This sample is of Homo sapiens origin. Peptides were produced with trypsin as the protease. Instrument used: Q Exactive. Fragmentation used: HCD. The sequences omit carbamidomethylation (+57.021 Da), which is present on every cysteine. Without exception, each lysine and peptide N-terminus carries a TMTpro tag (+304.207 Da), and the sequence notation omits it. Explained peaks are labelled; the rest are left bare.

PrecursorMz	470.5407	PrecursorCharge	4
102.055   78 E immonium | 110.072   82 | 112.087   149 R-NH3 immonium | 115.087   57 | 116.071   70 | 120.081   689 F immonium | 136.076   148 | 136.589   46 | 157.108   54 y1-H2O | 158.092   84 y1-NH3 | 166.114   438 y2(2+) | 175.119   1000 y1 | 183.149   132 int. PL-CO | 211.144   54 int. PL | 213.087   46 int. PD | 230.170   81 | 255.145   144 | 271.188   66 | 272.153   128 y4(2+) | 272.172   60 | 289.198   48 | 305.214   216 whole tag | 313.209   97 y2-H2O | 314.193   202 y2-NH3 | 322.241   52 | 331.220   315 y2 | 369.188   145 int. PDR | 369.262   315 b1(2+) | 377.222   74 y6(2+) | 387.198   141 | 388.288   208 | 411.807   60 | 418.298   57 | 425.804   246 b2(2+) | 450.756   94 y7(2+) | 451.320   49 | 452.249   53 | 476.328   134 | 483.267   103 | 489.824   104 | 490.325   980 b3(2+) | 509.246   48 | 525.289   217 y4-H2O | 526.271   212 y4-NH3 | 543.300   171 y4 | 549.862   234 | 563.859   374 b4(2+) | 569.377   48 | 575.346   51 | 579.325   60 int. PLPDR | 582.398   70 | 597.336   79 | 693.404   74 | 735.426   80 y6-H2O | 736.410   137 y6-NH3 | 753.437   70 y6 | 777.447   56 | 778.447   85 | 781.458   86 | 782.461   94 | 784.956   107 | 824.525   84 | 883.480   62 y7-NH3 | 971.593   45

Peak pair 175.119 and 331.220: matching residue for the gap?
gap=156.101; residue=arginine (R); residue mass=156.101

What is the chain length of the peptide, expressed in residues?
Number of residues: 10.

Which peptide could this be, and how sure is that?
KIEFPLPDRR - confident, 99%

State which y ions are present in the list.
y1, y2, y4, y6 and y7.

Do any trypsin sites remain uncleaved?
Missed sites: 2, after K1 and R9.

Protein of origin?
26S proteasome regulatory subunit 6B (PSMC4, P43686), residues 330 to 339.